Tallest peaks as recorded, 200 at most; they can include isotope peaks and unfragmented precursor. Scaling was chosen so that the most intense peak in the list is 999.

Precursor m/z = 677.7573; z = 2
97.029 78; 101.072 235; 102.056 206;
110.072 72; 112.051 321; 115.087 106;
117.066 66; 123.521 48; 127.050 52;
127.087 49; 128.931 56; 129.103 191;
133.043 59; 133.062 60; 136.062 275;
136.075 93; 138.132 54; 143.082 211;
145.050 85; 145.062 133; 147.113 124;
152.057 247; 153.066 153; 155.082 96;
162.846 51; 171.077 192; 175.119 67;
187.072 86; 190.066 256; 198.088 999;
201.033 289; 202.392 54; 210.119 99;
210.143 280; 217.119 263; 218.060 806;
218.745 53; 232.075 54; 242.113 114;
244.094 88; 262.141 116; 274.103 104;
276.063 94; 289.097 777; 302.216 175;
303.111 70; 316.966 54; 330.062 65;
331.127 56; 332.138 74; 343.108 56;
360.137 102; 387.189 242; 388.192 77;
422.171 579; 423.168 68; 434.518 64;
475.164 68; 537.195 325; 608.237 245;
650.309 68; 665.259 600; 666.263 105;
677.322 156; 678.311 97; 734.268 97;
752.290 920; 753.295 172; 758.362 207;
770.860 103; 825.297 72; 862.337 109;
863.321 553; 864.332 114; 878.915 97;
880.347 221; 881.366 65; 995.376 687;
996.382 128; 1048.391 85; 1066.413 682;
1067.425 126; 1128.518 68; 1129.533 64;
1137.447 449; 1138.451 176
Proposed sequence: GC[Carbamidomethyl]AADQSGADC[Carbamidomethyl]DK
Probability correct: 99%
Alternative assignments: -
Modifications: carbamidomethylation on C2 and carbamidomethylation on C11 | Elemental formula: C49H79N17O24S2 | Share of listed intensity explained: 60% | Cleavages seen: 11 of 12 | Source protein: Albumin (ALB, A0A384C9B0) | Protein positions: 76-88 | Neutral mass: 1353.500 Da
Fragment annotation: 752.290 = y7 | 218.060 = b2 | 289.097 = b3 | 995.376 = y9 | 1066.413 = y10 | 665.259 = y6 | 422.171 = y3 | 863.321 = y8-NH3 | 1137.447 = y11 | 537.195 = y4 | 190.066 = a2 | 608.237 = y5 | 101.072 = immonium Q | 880.347 = y8 | 143.082 = internal-AA | 129.103 = y1-H2O | 1138.451 = y11 M+1 | 753.295 = y7 M+1 | 145.062 = internal-SG | 996.382 = y9 M+1 | 1067.425 = y10 M+1 | 147.113 = y1 | 262.141 = y2 | 862.337 = y8-H2O | 115.087 = internal-AA-CO | 666.263 = y6 M+1 | 360.137 = b4 | 276.063 = internal-DC[Carbamidomethyl] | 244.094 = internal-DQ | 187.072 = internal-AD | 332.138 = a4 | 303.111 = internal-C[Carbamidomethyl]AA | 475.164 = b5 | 117.066 = internal-SG-CO | 133.043 = immonium C(cam) | 331.127 = internal-DQS | 232.075 = internal-C[Carbamidomethyl]A | 127.050 = internal-SG-H2O

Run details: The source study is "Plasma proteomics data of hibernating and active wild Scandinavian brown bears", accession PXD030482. The sample was sourced from Ursus arctos arctos. The peptides result from digestion with trypsin. The peptide ions were fragmented by HCD; the mass spectrometer was Q Exactive HF.